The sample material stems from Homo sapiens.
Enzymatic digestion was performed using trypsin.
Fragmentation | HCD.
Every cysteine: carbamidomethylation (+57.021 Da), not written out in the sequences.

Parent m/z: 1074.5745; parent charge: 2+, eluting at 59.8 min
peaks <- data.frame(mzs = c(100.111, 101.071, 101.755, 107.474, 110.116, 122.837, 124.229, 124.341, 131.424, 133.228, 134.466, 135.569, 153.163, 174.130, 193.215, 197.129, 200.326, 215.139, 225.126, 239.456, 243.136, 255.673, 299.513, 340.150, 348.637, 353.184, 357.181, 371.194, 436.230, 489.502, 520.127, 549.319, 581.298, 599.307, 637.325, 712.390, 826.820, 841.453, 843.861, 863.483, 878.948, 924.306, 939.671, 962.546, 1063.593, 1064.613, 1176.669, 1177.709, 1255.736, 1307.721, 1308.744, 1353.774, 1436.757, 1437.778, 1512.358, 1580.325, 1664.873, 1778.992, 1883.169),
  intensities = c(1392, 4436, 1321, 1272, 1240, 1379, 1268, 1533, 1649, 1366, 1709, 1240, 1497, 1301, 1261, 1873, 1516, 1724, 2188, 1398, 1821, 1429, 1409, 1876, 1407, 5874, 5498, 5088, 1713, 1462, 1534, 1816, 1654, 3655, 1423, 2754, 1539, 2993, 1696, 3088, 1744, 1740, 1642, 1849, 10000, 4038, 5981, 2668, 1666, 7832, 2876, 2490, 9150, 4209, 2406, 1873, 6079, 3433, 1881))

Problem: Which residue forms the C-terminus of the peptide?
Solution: R = arginine.

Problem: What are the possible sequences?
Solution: EIQLDLEMITVNTVINFR (confidence 0.99)

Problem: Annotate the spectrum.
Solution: 101.071 Imm-Q, 215.139 a2, 225.126 b2-H2O, 243.136 b2, 353.184 b3-H2O, 357.181 internal-QLD, 371.194 b3, 436.230 y3, 549.319 y4, 581.298 b5-H2O, 599.307 b5, 712.390 b6, 863.483 y7, 962.546 y8, 1063.593 y9, 1176.669 y10, 1307.721 y11, 1436.757 y12, 1664.873 y14

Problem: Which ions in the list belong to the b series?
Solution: b2, b3, b5 and b6.